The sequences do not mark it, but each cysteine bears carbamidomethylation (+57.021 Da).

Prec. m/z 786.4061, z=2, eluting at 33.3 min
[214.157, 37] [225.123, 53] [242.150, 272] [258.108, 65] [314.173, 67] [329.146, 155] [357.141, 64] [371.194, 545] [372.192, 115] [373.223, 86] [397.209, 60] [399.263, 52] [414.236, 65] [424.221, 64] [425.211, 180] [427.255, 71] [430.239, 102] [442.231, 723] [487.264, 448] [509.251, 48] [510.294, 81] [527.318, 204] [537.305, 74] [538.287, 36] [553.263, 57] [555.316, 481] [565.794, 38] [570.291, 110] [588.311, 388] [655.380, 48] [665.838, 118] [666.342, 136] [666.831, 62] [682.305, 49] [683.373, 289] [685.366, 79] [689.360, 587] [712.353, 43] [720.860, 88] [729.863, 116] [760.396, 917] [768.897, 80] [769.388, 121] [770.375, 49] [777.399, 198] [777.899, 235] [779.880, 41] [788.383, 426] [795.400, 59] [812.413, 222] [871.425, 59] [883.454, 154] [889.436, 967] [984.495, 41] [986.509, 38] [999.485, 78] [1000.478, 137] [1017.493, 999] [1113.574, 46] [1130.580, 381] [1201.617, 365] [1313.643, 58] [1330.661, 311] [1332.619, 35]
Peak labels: 373.223: y3, 430.239: y4, 487.264: y5, 588.311: y6, 689.360: y7, 760.396: y8, 889.436: y9, 1017.493: y10, 509.251: y10^2, 1130.580: y11, 565.794: y11^2, 1201.617: y12, 1330.661: y13, 665.838: y13^2, 729.863: y14^2, 242.150: b2, 371.194: b3, 442.231: b4, 555.316: b5, 683.373: b6, 812.413: b7, 883.454: b8, 984.495: b9, 570.291: y6-H2O, 372.192: y8-NH3^2, 871.425: y9-H2O, 999.485: y10-H2O, 1000.478: y10-NH3, 1313.643: y13-NH3, 720.860: y14-H2O^2, 225.123: b2-NH3, 424.221: b4-H2O, 537.305: b5-H2O, 538.287: b5-NH3, 666.342: b6-NH3, 795.400: b7-NH3, 214.157: a2, 414.236: a4, 527.318: a5, 655.380: a6, 777.399: p-H2O^2, 777.899: p-NH3^2, 258.108: int QE, 314.173: int EAL, 329.146: int QEA
Possible peptides:
* LQEALQEATTGGPTR (99%)
Modifications: none | Molecular formula: C65H110N20O25 | Calculated monoisotopic mass: 1570.7951 Da | Precursor mass error: +1.6 ppm

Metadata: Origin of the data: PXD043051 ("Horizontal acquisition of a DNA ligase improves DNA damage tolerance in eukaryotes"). This one is from Adineta vaga. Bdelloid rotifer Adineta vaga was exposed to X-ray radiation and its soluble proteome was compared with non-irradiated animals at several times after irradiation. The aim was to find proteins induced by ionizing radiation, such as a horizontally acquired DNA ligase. Proteolytic enzyme: trypsin. Acquired on timsTOF Pro.